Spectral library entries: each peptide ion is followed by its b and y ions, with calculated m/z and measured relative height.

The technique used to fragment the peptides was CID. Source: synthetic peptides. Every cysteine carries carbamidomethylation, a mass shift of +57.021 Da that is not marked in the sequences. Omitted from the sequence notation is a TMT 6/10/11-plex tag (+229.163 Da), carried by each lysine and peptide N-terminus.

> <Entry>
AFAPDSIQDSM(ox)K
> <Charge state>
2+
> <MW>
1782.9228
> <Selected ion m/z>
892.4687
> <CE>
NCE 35
301.207/0.17 b1
376.276/0.11 y1
448.276/0.47 b2
519.313/0.72 b3
523.311/0.02 y2
610.343/0.43 y3
616.366/0.02 b4
633.316/0.05 y9^2+
668.834/0.01 y10^2+
725.370/0.08 y4
731.393/0.97 b5
818.425/0.11 b6
853.429/0.10 y5
931.509/0.14 b7
966.513/0.04 y6
1053.545/0.55 y7
1059.567/0.11 b8
1168.572/0.03 y8
1174.594/1.00 b9
1261.626/0.05 b10
1265.625/0.58 y9
1336.662/0.14 y10
1408.662/0.03 b11
1483.730/0.10 y11

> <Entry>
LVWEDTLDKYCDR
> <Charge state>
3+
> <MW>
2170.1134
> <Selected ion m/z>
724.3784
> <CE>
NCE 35
343.254/0.13 b1
442.323/0.15 b2
450.177/0.02 y3
485.753/0.92 y5^2+
543.266/0.05 y6^2+
599.808/0.05 y7^2+
613.240/0.04 y4
628.402/0.12 b3
650.332/1.00 y8^2+
707.845/0.13 y9^2+
757.445/0.12 b4
772.367/0.04 y10^2+
779.948/0.13 b9^2+
861.479/0.09 b10^2+
872.472/0.62 b5
941.495/0.04 b11^2+
970.498/0.07 y5
973.519/0.04 b6
999.008/0.44 b12^2+
1085.525/0.03 y6
1086.603/0.03 b7
1201.630/0.28 b8
1299.656/0.01 y8

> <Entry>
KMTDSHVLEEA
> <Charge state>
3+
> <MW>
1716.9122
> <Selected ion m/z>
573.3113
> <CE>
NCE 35
219.098/0.02 y2
410.262/0.02 b3^2+
461.224/0.03 y4
467.775/0.25 b4^2+
500.733/1.00 y9^2+
511.291/0.03 b5^2+
560.293/0.02 y5
566.253/0.05 y10^2+
579.821/0.35 b6^2+
629.355/0.38 b7^2+
685.897/0.52 b8^2+
750.418/0.34 b9^2+
784.384/0.03 y7

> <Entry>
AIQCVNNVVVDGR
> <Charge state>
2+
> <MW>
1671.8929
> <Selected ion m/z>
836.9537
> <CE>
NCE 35
232.140/0.01 y2
301.207/0.22 b1
347.167/0.06 y3
414.291/0.26 b2
446.236/0.07 y4
542.350/0.27 b3
545.304/0.13 y5
644.373/0.07 y6
686.854/0.01 y12^2+
702.381/0.21 b4
758.416/0.09 y7
801.449/0.23 b5
872.458/0.20 y8
915.492/0.14 b6
971.527/0.16 y9
1029.535/0.20 b7
1128.603/0.35 b8
1131.557/0.30 y10
1227.672/0.25 b9
1259.616/0.34 y11
1326.740/0.15 b10
1372.700/0.28 y12
1441.767/1.00 b11
1498.789/0.06 b12

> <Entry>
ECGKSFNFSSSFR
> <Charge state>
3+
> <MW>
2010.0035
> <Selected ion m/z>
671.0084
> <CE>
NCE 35
322.187/0.04 y2
359.213/0.24 b1
467.265/0.32 b4^2+
496.251/0.08 y4
510.781/0.28 b5^2+
519.243/0.12 b2
576.265/0.08 b3
583.283/0.16 y5
584.315/0.40 b6^2+
641.337/0.88 b7^2+
714.871/0.48 b8^2+
718.380/0.08 y10^2+
730.352/0.20 y6
746.891/0.32 y11^2+
758.387/0.48 b9^2+
801.903/0.28 b10^2+
826.906/1.00 y12^2+
844.395/0.24 y7
845.419/0.52 b11^2+
918.953/0.60 b12^2+
933.523/0.04 b4
991.463/0.12 y8
1078.495/0.16 y9